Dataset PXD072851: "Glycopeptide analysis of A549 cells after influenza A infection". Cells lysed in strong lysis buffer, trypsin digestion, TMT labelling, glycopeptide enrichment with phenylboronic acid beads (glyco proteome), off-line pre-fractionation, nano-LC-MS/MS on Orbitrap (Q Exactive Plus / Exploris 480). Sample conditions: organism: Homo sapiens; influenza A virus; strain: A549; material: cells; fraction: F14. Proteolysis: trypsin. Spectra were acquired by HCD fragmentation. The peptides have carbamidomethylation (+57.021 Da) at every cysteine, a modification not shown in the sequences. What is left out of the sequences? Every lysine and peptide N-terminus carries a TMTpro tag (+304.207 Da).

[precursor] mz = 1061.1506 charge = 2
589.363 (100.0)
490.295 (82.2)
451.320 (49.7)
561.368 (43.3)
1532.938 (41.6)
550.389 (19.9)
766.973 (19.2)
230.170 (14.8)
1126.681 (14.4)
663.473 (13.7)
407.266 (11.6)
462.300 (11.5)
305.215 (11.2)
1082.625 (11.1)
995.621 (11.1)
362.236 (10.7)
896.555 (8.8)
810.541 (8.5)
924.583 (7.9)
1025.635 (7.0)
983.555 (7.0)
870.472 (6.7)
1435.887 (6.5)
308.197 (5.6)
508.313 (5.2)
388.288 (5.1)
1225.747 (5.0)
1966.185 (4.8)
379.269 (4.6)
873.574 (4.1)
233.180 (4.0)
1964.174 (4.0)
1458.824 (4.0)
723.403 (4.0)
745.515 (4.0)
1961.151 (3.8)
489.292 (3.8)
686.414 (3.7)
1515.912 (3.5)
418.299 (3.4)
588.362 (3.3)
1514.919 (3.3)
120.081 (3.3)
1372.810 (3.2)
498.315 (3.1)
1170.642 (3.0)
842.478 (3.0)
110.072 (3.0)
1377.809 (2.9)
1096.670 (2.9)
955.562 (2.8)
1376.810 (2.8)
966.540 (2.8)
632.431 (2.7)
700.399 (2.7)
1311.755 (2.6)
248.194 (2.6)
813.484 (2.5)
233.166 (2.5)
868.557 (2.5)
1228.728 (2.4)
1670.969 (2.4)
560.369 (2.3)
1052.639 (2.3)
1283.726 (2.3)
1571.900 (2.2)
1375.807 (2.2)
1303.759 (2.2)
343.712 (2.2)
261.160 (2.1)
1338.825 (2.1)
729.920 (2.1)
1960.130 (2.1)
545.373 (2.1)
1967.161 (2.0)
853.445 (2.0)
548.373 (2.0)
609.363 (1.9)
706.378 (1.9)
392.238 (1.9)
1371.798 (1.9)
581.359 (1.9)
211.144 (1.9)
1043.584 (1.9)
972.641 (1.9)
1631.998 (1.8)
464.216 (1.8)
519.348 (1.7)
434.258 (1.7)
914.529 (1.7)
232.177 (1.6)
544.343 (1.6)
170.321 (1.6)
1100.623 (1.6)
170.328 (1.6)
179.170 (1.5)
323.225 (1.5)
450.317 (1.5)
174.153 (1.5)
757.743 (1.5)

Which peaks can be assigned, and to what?
y1 at 451.320, y2 at 550.389, y3 at 663.473, y4 at 810.541, y5 at 924.583, y6 at 1025.635, y7 at 1126.681, y8 at 1225.747, y9 at 1338.825, y10 at 1435.887, y11 at 1532.938, y11++ at 766.973, y12 at 1631.998, b1 at 362.236, b2 at 490.295, b3 at 589.363, b4 at 686.414, b6 at 896.555, b7 at 995.621, b8 at 1096.670, b10 at 1311.755, b11 at 1458.824, b12 at 1571.900, b13 at 1670.969, y11-H2O at 1514.919, y11-NH3 at 1515.912, a2 at 462.300, a3 at 561.368, a6 at 868.557, precursor-NH3++ at 1052.639, int(PL) at 211.144, int(FL-CO) at 233.166, int(FL) at 261.160, int(PPL) at 308.197, int(VPPL) at 407.266, int(TTNF) at 464.216, int(PPLVT) at 508.313, int(PPLVTT) at 609.363, imm(F) at 120.081, intact tag at 305.215

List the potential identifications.
GQVPPLVTTNFLVK
Confidence in the match: 99%
Could also be: none

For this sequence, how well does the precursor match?
Using the theoretical m/z of 1061.1500, one obtains an error of +0.6 ppm.

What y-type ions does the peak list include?
y1, y2, y3, y4, y5, y6, y7, y8, y9, y10, y11 and y12.